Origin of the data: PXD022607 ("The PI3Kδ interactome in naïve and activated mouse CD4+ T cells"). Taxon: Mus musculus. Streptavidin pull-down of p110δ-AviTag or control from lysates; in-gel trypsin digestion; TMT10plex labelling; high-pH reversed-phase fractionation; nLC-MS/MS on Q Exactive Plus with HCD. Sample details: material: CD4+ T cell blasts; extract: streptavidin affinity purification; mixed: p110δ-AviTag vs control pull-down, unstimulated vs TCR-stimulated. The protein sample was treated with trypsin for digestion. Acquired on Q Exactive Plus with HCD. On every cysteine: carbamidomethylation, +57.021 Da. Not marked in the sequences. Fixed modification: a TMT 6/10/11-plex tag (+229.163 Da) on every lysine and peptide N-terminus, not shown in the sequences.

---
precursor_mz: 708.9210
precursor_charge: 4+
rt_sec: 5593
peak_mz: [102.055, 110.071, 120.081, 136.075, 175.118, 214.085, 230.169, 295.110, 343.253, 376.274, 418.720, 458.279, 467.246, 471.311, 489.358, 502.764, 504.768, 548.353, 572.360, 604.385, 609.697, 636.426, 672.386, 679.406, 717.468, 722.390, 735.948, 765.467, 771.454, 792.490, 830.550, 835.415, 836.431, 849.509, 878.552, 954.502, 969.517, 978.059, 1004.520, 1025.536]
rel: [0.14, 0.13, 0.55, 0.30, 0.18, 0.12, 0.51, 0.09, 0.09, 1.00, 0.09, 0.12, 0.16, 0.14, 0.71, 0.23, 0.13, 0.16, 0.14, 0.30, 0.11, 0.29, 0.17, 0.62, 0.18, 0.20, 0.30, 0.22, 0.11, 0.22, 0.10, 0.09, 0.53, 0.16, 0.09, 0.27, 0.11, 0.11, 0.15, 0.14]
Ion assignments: y1 376.274, y2 489.358, y3 636.426, y4 765.467, y5 878.552, b2 458.279, b6++ 572.360, b8++ 679.406, b9++ 735.948, b10++ 792.490, b11++ 849.509, b13++ 978.059, immonium E 102.055, immonium F 120.081, cleaved tag 230.169
Matches:
1. VELQSKVDLLNQEIEFLK (secure)
Formula: C121[13C]12H221N26[15N]3O37
Calculated mass: 2831.6617 Da
Precursor mass error: -2.4 ppm
Matched intensity: 55%
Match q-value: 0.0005
Source protein: Keratin, type II cytoskeletal 2 epidermal (KRT2, P35908)
Location: 297-314
Protein's organism: Homo sapiens
Order not shown by the fragments: V1-E2, L3-K6, V7-D8, Q12-E13